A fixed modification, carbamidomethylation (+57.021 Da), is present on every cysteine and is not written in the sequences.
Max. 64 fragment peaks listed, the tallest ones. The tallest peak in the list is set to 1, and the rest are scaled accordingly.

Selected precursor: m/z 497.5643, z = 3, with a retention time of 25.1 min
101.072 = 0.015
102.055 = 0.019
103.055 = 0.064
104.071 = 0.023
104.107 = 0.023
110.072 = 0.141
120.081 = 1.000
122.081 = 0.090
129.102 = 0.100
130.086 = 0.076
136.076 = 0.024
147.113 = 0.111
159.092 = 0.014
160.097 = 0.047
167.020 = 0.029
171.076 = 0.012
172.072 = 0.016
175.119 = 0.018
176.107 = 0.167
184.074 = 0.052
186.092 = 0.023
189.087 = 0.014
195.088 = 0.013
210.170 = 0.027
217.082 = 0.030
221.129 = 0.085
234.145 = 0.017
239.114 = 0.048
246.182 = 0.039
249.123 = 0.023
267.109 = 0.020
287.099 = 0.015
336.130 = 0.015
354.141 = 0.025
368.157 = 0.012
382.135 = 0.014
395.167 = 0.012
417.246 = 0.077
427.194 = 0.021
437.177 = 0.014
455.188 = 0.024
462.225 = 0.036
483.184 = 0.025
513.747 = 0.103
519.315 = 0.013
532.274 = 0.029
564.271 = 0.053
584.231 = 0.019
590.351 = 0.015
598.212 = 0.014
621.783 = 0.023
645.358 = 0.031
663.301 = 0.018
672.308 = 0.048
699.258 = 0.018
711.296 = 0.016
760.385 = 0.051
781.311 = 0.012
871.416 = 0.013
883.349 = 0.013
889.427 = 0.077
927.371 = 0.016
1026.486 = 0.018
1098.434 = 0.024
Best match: FTDTHEDLDGNVK
Probability: 99%
Alternatives: none in contention
Modified residues: none | Molecular formula: C63H95N17O25 | Calculated monoisotopic mass: 1489.6685 Da | Matched intensity: 73% | Backbone bonds with an ion: 11 of 12 | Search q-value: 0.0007 | Observed mass: 1489.671 Da
Peak assignments: E immonium (102.055), H immonium (110.072), F immonium (120.081), y1-H2O (129.102), y1-NH3 (130.086), y1 (147.113), int. GN (172.072), int. TD-CO (189.087), int. TD (217.082), a2 (221.129), int. TH (239.114), y2 (246.182), b2 (249.123), int. HE (267.109), int. DGN (287.099), int. DTH-H2O (336.130), int. DTH (354.141), int. THE (368.157), int. HED (382.135), y4 (417.246), int. TDTH (455.188), int. DTHE (483.184), y9++ (513.747), y5 (532.274), y10++ (564.271), y11++ (621.783), y6 (645.358), y12-H2O++ (663.301), y12++ (672.308), y7 (760.385), y8-H2O (871.416), y8 (889.427), y9 (1026.486)

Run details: The biological material was derived from Macrostomum lignano. Conditions of this sample: strain: DV1. Peptides were generated by digestion with trypsin. Instrument: Q Exactive, HCD.